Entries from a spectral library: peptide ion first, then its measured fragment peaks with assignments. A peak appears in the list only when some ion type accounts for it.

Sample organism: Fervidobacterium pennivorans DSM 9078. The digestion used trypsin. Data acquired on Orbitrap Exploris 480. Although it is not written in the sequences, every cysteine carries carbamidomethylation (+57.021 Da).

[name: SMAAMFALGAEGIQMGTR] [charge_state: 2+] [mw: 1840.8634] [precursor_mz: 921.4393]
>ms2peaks
m/z:120.081 | abundance:34 | assignment:imm F
m/z:143.081 | abundance:46 | assignment:AA internal
m/z:157.134 | abundance:29 | assignment:AL-CO internal
m/z:175.119 | abundance:50 | assignment:y1
m/z:185.129 | abundance:28 | assignment:AL internal
m/z:191.085 | abundance:54 | assignment:a2
m/z:203.084 | abundance:33 | assignment:MA internal
m/z:219.080 | abundance:127 | assignment:b2
m/z:272.106 | abundance:29 | assignment:b3-H2O
m/z:274.121 | abundance:54 | assignment:MAA internal
m/z:279.114 | abundance:18 | assignment:MF internal
m/z:290.117 | abundance:275 | assignment:b3
m/z:343.143 | abundance:119 | assignment:b4-H2O
m/z:350.154 | abundance:59 | assignment:AMF internal
m/z:361.153 | abundance:207 | assignment:b4
m/z:421.193 | abundance:40 | assignment:AAMF internal
m/z:447.199 | abundance:21 | assignment:y4-NH3
m/z:464.229 | abundance:84 | assignment:y4
m/z:474.179 | abundance:72 | assignment:b5-H2O
m/z:492.192 | abundance:42 | assignment:b5
m/z:575.262 | abundance:27 | assignment:y5-NH3
m/z:592.287 | abundance:91 | assignment:y5
m/z:621.248 | abundance:62 | assignment:b6-H2O
m/z:639.262 | abundance:34 | assignment:b6
m/z:705.369 | abundance:31 | assignment:y6
m/z:710.301 | abundance:31 | assignment:b7
m/z:762.394 | abundance:241 | assignment:y7
m/z:891.436 | abundance:176 | assignment:y8
m/z:962.471 | abundance:210 | assignment:y9
m/z:1002.469 | abundance:29 | assignment:y10-NH3
m/z:1019.493 | abundance:1000 | assignment:y10
m/z:1132.576 | abundance:487 | assignment:y11
m/z:1203.614 | abundance:488 | assignment:y12
m/z:1350.683 | abundance:367 | assignment:y13
m/z:1481.724 | abundance:138 | assignment:y14
m/z:1552.755 | abundance:35 | assignment:y15
m/z:1623.803 | abundance:21 | assignment:y16
Confidence: 0.99

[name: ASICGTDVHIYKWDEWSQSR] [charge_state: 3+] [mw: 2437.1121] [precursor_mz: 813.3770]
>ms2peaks
m/z:131.081 | abundance:230 | assignment:a2
m/z:133.043 | abundance:415 | assignment:imm C(cam)
m/z:159.076 | abundance:286 | assignment:b2
m/z:175.119 | abundance:488 | assignment:y1
m/z:254.149 | abundance:597 | assignment:b3-H2O
m/z:477.241 | abundance:169 | assignment:y4
m/z:663.322 | abundance:291 | assignment:y5
m/z:792.362 | abundance:401 | assignment:y6
m/z:817.888 | abundance:277 | assignment:y12^2+
m/z:867.427 | abundance:333 | assignment:y13^2+
m/z:907.391 | abundance:386 | assignment:y7
m/z:1003.970 | abundance:698 | assignment:y16^2+
m/z:1083.992 | abundance:1000 | assignment:y17^2+
m/z:1093.469 | abundance:651 | assignment:y8
m/z:1140.529 | abundance:297 | assignment:y18^2+
m/z:1221.567 | abundance:444 | assignment:y9
m/z:1384.628 | abundance:755 | assignment:y10
m/z:1497.707 | abundance:703 | assignment:y11
Confidence: 0.99

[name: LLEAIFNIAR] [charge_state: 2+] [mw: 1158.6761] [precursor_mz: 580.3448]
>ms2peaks
m/z:120.081 | abundance:309 | assignment:imm F
m/z:129.113 | abundance:53 | assignment:imm R
m/z:157.134 | abundance:140 | assignment:AI-CO internal
m/z:173.092 | abundance:87 | assignment:EA-CO internal
m/z:175.118 | abundance:167 | assignment:y1
m/z:185.128 | abundance:74 | assignment:AI internal
m/z:199.180 | abundance:984 | assignment:a2
m/z:201.087 | abundance:93 | assignment:EA internal
m/z:215.140 | abundance:92 | assignment:LE-CO internal
m/z:227.175 | abundance:452 | assignment:b2
m/z:228.133 | abundance:53 | assignment:NI internal
m/z:243.134 | abundance:123 | assignment:LE internal
m/z:246.155 | abundance:56 | assignment:y2
m/z:261.160 | abundance:43 | assignment:IF internal
m/z:262.120 | abundance:43 | assignment:FN internal
m/z:314.171 | abundance:135 | assignment:LEA internal
m/z:356.216 | abundance:86 | assignment:b3
m/z:359.237 | abundance:73 | assignment:y3
m/z:375.201 | abundance:38 | assignment:IFN internal
m/z:427.254 | abundance:78 | assignment:b4
m/z:456.256 | abundance:43 | assignment:y4-NH3
m/z:473.284 | abundance:107 | assignment:y4
m/z:620.349 | abundance:618 | assignment:y5
m/z:733.432 | abundance:317 | assignment:y6
m/z:804.472 | abundance:621 | assignment:y7
m/z:915.503 | abundance:73 | assignment:y8-H2O
m/z:933.514 | abundance:1000 | assignment:y8
m/z:1046.599 | abundance:88 | assignment:y9
Confidence: 0.99

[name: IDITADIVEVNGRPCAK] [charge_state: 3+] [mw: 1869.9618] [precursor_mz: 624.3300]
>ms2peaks
m/z:129.102 | abundance:1000 | assignment:y1-H2O
m/z:130.086 | abundance:99 | assignment:y1-NH3
m/z:147.113 | abundance:189 | assignment:y1
m/z:201.123 | abundance:177 | assignment:a2
m/z:229.118 | abundance:195 | assignment:b2
m/z:288.119 | abundance:102 | assignment:TAD internal
m/z:300.155 | abundance:44 | assignment:ADI internal
m/z:342.202 | abundance:42 | assignment:b3
m/z:401.202 | abundance:73 | assignment:DITA internal
m/z:565.294 | abundance:42 | assignment:y10^2+
m/z:679.347 | abundance:37 | assignment:y12^2+
m/z:688.352 | abundance:47 | assignment:y6
m/z:714.866 | abundance:54 | assignment:y13^2+
m/z:765.391 | abundance:67 | assignment:y14^2+
m/z:802.391 | abundance:104 | assignment:y7
m/z:1030.509 | abundance:178 | assignment:y9
m/z:1129.577 | abundance:148 | assignment:y10
Confidence: 0.99